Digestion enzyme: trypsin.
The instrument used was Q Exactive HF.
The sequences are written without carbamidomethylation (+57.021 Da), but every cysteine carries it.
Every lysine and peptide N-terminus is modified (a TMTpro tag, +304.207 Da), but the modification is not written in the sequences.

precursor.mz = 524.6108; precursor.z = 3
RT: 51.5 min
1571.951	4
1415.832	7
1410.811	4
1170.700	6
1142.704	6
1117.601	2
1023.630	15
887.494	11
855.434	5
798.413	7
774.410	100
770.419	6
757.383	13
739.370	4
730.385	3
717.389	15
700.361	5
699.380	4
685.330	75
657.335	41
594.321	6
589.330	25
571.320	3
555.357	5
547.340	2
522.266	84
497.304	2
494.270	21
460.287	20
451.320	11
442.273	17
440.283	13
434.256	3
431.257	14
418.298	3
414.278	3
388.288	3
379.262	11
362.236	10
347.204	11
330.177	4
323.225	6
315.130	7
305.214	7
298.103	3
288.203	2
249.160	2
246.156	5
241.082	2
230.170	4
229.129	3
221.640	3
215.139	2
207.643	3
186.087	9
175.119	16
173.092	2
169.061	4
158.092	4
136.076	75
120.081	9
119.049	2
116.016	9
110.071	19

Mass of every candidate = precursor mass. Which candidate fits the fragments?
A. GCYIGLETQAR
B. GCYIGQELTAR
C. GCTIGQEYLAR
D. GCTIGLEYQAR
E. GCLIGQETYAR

GCYIGQELTAR (B).

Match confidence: 0.99
Fragment assignments: 774.410: y7+, 522.266: b2+, 136.076: Imm-Y, 685.330: b3+, 657.335: a3+, 589.330: y5+, 494.270: a2+, 460.287: y4+, 442.273: y4-H2O+, 175.119: y1+, 717.389: y6+, 757.383: y7-NH3+, 887.494: y8+, 347.204: y3+, 362.236: b1+, 186.087: internal GQ, 798.413: b4+, 305.214: tag ion, 315.130: internal GQE, 770.419: a4+, 700.361: y6-NH3+, 855.434: b5+, 246.156: y2+, 330.177: y3-NH3+, 158.092: y1-NH3+, 699.380: y6-H2O+, 571.320: y5-H2O+, 221.640: y4-H2O++, 229.129: y2-NH3+, 215.139: internal LT, 173.092: internal TA